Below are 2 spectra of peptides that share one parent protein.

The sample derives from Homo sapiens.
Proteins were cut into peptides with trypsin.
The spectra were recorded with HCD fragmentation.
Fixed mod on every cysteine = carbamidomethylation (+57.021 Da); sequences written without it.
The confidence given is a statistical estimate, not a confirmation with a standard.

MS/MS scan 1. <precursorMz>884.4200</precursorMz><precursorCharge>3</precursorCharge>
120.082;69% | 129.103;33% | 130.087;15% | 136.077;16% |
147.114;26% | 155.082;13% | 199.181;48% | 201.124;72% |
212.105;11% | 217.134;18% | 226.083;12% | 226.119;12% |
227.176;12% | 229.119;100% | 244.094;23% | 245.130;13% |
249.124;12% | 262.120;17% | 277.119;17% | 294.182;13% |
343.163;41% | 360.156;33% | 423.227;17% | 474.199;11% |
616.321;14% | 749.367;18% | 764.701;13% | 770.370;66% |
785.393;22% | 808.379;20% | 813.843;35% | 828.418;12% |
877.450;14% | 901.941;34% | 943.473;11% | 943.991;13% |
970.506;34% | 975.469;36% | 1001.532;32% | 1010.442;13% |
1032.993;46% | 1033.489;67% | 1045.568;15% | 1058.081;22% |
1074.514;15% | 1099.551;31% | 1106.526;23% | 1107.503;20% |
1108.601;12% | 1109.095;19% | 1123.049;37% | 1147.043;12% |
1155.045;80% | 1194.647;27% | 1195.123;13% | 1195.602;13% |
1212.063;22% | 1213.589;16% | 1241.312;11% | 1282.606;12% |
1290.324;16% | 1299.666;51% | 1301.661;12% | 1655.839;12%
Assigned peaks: 147.114 -> y1 +K | 423.227 -> y3 +FE | 785.393 -> y6 +TNF | 970.506 -> y8 +GK | 1099.551 -> y9 +E | 1299.666 -> y11 +SL | 1655.839 -> y14 +ENI | 828.418 -> y14(2+) | 901.941 -> y15(2+) +M(+15.99) | 975.469 -> y16(2+) +F | 1032.993 -> y17(2+) +D | 1106.526 -> y18(2+) +F | 1155.045 -> y19(2+) +P | 770.370 -> y19(3+) | 1212.063 -> y20(2+) +N | 808.379 -> y20(3+) | 229.119 -> b2 +VE | 343.163 -> b3 +N | 129.103 -> y1-H2O | 130.087 -> y1-NH3 | 1195.602 -> y10-NH3 | 943.473 -> y16-CH4SO(2+) | 1123.049 -> y19-CH4SO(2+) | 201.124 -> a2 | 212.105 -> int NP | 217.134 -> int PF-CO | 226.083 -> int EN-H2O | 244.094 -> int EN | 245.130 -> int PF | 249.124 -> int FE-CO | 262.120 -> int NF | 277.119 -> int FE | 360.156 -> int PFD | 474.199 -> int NPFD | 120.082 -> immonium F | 1033.489 -> y17(2+) M+1
Peptide: VENPFDFM(+15.99)ENISLEGKTNFFEK (confidence 99%)

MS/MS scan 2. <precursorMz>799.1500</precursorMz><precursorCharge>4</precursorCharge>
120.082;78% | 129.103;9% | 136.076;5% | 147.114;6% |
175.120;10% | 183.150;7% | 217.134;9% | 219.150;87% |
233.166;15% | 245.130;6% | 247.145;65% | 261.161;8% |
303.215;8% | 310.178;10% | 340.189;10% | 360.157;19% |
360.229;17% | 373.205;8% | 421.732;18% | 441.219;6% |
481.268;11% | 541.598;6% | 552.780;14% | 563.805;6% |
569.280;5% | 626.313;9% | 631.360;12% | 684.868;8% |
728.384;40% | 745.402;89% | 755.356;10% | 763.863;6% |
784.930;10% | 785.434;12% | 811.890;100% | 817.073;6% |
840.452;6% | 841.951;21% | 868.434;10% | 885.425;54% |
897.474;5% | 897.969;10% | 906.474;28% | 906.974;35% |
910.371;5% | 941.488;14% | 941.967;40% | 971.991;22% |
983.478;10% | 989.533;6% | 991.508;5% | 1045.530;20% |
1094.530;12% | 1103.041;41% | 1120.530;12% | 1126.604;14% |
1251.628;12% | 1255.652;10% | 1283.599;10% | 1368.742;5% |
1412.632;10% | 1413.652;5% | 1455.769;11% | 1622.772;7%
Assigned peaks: 175.120 -> y1 +R | 303.215 -> y2 +K | 941.488 -> y7 | 1126.604 -> y9 +GK | 563.805 -> y9(2+) | 1255.652 -> y10 +E | 1368.742 -> y11 +L | 684.868 -> y11(2+) | 1455.769 -> y12 +S | 728.384 -> y12(2+) | 784.930 -> y13(2+) +I | 841.951 -> y14(2+) +N | 906.474 -> y15(2+) +E | 971.991 -> y16(2+) +M | 1045.530 -> y17(2+) +F | 1103.041 -> y18(2+) +D | 817.073 -> y20(3+) +PF | 247.145 -> b2 +VF | 631.360 -> b5 +RVE | 745.402 -> b6 +N | 373.205 -> b6(2+) | 421.732 -> b7(2+) +P | 989.533 -> b8 +F | 552.780 -> b9(2+) +D | 1251.628 -> b10 +F | 626.313 -> b10(2+) | 897.474 -> y15-H2O(2+) | 897.969 -> y15-NH3(2+) | 1094.530 -> y18-NH3(2+) | 219.150 -> a2 | 217.134 -> int PF-CO | 245.130 -> int PF | 360.157 -> int PFD | 120.082 -> immonium F | 785.434 -> y13(2+) M+1 | 906.974 -> y15(2+) M+1
Peptide: VFRVENPFDFMENISLEGKTNFFEKR (confidence 99%)

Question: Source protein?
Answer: Ribonucleoside-diphosphate reductase subunit M2 (RRM2, P31350).

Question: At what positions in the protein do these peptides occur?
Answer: VFRVENPFDFMENISLEGKTNFFEKR (340-365), VENPFDFMENISLEGKTNFFEK (343-364).

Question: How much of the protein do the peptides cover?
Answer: Covered: 26 of 389 residues = 7%.